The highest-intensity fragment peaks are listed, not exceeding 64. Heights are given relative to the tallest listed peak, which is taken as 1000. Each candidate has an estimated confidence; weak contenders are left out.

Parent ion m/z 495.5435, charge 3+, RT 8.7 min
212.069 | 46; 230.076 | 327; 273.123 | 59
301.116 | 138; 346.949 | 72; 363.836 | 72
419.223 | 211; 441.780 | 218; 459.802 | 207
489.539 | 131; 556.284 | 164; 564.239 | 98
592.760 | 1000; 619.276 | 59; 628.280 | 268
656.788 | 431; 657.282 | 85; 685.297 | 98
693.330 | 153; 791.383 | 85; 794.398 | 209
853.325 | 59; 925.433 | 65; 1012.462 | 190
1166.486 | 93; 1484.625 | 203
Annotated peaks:
419.223: y4
556.284: y5
693.330: y6
794.398: y7
925.433: y8
1012.462: y9
564.239: y10^2
592.760: y11^2
628.280: y12^2
656.788: y13^2
685.297: y14^2
230.076: b3
301.116: b4
1166.486: y11-18
619.276: y12-18^2
212.069: b3-18
489.539: parent-18^3
1484.625: parent
Proposed peptide: DGGAGDSMTHHSGQK
Match confidence: very strong
Mods: none
Error: -1.6 ppm
Matched intensity: 82%
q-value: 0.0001
Residues whose order the peaks leave open: S12-K15

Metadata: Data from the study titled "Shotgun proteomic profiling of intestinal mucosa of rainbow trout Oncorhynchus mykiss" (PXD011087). Sample origin: Oncorhynchus mykiss. Recorded for this sample: material: posterior intestinal mucosa; treatment: Yersinia ruckeri biotype 1 (CSF007-82) bath exposure; time: 3 days post exposure; extract: FASP tryptic digest. The protease here was trypsin. The instrument used was TripleTOF 5600.